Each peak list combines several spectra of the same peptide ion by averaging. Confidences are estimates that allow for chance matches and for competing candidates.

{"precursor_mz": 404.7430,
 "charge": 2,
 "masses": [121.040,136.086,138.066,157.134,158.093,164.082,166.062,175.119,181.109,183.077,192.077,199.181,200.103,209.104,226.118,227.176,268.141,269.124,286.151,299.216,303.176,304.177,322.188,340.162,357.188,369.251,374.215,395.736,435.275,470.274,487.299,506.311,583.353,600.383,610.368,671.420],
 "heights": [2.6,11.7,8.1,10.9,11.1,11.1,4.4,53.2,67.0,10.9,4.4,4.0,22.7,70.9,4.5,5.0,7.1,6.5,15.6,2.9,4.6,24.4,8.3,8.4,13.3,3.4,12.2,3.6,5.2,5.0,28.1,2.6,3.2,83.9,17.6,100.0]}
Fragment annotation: 175.119 (y1), 303.176 (y2), 374.215 (y3), 487.299 (y4), 600.383 (y5), 671.420 (y6), 209.104 (b2), 322.188 (b3), 435.275 (b4), 506.311 (b5), 158.093 (y1-17), 286.151 (y2-17), 357.188 (y3-17), 470.274 (y4-17), 583.353 (y5-17), 304.177 (b3-18), 181.109 (a2), 395.736 (p-18^2+), 199.181 (int. LL-28), 200.103 (int. AQ), 227.176 (int. LL), 369.251 (int. ALLA)
Hits: {"HALLAQR": "99%"}
Modifications: none; Source protein: 2-methylisocitrate lyase (prpB, P77541); Protein's organism: Escherichia coli; Residues whose order the peaks leave open: none

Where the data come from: Material from Escherichia coli was analysed. Fragmentation method: HCD.